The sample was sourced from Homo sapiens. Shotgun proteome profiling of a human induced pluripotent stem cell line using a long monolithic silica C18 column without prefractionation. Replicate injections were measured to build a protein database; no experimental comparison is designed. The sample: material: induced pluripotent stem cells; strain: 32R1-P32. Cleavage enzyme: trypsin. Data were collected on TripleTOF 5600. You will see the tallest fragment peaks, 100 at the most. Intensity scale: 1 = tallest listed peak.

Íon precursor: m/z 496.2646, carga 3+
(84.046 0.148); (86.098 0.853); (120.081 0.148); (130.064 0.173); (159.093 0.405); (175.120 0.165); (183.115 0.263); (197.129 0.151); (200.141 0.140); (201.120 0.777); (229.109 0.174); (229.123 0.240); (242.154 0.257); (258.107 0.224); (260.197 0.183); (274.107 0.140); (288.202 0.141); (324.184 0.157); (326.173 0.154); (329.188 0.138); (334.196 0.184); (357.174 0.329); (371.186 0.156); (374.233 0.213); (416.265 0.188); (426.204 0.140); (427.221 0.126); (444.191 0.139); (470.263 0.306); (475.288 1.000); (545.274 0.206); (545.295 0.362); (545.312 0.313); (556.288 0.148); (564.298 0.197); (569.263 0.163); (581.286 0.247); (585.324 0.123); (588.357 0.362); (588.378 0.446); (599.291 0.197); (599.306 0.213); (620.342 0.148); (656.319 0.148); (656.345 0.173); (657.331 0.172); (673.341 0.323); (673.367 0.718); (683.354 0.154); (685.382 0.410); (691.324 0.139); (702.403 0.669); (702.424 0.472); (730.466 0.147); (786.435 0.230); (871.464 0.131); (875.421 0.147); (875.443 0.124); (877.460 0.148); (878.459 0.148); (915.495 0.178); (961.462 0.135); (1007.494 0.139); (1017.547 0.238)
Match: EVIQEWNLTNIK (confidence 0.95)
Matched intensity: 41%; Backbone bonds with an ion: 8 of 11; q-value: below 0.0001; Measured neutral mass: 1485.772 Da; Order not fixed by the main ion series: E1-V2, I3-Q4, I11-K12
Peak identities:
260.197	y2
374.233	y3
475.288	y4
588.378	y5
702.424	y6
1017.547	y8
229.123	b2
470.263	b4
599.306	b5
685.382	y6-17
871.464	y7-17
564.298	y9-18^2
581.286	b5-18
201.120	a2
444.191	internal-QEW
84.046	E-18 immonium
86.098	L/I immonium
159.093	W immonium